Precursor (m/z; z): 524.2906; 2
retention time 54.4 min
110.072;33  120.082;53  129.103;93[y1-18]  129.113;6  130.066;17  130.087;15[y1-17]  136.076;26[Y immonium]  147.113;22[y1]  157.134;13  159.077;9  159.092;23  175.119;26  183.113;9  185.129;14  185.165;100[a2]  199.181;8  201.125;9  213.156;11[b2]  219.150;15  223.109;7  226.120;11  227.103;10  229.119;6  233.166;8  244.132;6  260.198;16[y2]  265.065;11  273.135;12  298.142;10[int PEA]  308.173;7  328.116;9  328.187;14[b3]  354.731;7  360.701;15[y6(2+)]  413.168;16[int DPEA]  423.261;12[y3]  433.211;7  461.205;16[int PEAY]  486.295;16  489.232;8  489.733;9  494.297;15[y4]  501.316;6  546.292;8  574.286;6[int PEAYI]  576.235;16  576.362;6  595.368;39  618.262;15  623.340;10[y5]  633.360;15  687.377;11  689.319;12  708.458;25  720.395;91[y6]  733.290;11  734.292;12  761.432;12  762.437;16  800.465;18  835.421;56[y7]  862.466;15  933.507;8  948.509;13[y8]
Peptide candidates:
- VLDPEAYIK	99%
Modifications: none
Molecular formula: C49H78N10O15
Calculated monoisotopic mass: 1046.5648 Da
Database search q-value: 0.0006
Source protein: Mucin-5B (muc2.1, A0AC58IXE6)
Residues: 240-248
Neutral mass: 1046.567 Da
Residues whose order the peaks leave open: none

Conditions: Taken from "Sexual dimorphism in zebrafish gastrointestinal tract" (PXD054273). The sample was taken from Danio rerio. GI tract homogenized in 1% SDS with sonication; proteins run ~2 cm into 12% SDS-PAGE, in-gel reduction, alkylation and trypsin digestion; peptides extracted with formic acid/acetonitrile; label-free LC-MS/MS on Q Exactive HF. Recorded for this sample: material: gastrointestinal tract. Proteins were proteolysed with trypsin. MS instrument: Q Exactive HF | fragmentation: HCD.